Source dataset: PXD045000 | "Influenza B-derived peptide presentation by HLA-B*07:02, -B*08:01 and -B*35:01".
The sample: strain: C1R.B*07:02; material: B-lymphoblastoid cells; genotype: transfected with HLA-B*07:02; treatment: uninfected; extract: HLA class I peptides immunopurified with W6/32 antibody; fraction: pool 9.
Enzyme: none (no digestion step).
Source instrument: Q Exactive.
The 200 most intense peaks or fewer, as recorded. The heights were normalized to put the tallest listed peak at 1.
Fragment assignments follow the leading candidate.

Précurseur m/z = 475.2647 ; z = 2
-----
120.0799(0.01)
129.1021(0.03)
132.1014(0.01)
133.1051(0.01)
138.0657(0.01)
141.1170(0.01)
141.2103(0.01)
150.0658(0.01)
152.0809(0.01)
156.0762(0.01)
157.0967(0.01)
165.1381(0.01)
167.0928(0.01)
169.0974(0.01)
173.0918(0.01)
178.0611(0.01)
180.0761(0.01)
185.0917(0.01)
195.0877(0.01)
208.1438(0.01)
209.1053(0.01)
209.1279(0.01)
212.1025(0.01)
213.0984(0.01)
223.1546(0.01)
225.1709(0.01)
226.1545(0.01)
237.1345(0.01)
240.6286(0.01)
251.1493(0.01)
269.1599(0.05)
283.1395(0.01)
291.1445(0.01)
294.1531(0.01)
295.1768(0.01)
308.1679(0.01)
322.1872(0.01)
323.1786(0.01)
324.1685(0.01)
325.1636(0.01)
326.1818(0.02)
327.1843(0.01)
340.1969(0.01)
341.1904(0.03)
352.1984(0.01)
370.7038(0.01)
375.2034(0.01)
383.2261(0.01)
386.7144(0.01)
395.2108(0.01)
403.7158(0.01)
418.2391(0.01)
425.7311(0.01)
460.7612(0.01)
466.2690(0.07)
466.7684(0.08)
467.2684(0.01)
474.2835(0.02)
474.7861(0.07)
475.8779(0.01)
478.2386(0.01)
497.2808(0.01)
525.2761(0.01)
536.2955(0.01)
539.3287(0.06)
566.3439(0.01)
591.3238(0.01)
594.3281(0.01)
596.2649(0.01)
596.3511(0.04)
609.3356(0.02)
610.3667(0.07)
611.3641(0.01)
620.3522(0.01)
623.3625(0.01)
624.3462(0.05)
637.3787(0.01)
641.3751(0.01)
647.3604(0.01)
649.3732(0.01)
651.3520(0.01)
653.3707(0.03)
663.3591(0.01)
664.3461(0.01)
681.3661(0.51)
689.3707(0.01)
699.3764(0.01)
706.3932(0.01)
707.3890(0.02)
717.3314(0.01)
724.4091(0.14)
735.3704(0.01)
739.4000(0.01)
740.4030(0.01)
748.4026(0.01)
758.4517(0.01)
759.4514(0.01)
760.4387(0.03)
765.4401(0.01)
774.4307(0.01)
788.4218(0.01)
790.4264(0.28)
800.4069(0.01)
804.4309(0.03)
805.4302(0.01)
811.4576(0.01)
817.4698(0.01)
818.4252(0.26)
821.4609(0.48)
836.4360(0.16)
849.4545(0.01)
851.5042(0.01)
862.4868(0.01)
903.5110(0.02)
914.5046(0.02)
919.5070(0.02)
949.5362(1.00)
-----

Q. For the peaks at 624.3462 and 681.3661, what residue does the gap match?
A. The difference is 57.0199, which corresponds to glycine (G), residue mass 57.0215.

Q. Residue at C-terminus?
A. It is leucine or isoleucine (L/I).

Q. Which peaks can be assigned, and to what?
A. 132.1014 is y1 +I | 269.1599 is y2 +H | 326.1818 is y3 +G | 609.3356 is y6 +PSV | 765.4401 is y7 +R | 862.4868 is y8 +P | 185.0917 is b2 +SP | 341.1904 is b3 +R | 525.2761 is b5 +PS | 624.3462 is b6 +V | 681.3661 is b7 +G | 818.4252 is b8 +H | 251.1493 is y2-H2O | 591.3238 is y6-H2O | 748.4026 is y7-NH3 | 323.1786 is b3-H2O | 324.1685 is b3-NH3 | 663.3591 is b7-H2O | 664.3461 is b7-NH3 | 800.4069 is b8-H2O | 157.0967 is a2 | 497.2808 is a5 | 596.3511 is a6 | 653.3707 is a7 | 790.4264 is a8 | 294.1531 is internal VGH | 478.2386 is internal PSVGH | 133.1051 is y1 isotope | 327.1843 is y3 isotope

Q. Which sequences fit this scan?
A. SPRPSVGHI
Chance of being right: 99%

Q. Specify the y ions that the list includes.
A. y1, y2, y3, y6, y7 and y8.